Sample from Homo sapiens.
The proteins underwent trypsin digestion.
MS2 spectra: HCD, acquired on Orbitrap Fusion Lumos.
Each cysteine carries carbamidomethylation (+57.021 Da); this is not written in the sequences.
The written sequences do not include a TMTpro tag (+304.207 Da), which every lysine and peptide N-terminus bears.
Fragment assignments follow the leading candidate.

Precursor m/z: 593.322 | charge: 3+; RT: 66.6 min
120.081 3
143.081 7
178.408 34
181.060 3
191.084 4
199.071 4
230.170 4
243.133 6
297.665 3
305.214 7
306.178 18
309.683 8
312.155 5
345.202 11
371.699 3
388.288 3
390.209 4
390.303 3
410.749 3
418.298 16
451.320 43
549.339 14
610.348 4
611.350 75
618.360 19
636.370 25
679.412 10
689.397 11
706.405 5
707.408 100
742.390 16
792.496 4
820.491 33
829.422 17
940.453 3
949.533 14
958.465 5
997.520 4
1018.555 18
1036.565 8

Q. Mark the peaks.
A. 243.133 is internal-LE | 297.665 is y2-NH3^2 | 305.214 is whole tag | 306.178 is y2^2 | 371.699 is y3^2 | 390.303 is a1 | 418.298 is b1 | 451.320 is y1 | 549.339 is b2 | 611.350 is y2 | 618.360 is b3-H2O | 636.370 is b3 | 679.412 is a4 | 689.397 is b4-H2O | 707.408 is b4 | 742.390 is y3 | 792.496 is a5 | 820.491 is b5 | 829.422 is y4 | 940.453 is y5-H2O | 949.533 is b6 | 958.465 is y5 | 1018.555 is b7-H2O | 1036.565 is b7

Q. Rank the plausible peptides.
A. LMSALESMCK [confident]

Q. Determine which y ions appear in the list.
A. y1, y2, y3, y4 and y5.

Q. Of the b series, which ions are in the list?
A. b1, b2, b3, b4, b5, b6 and b7.

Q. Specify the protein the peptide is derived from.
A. General transcription factor II-I (GTF2I, P78347), residues 26 to 35.

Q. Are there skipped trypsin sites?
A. None were missed.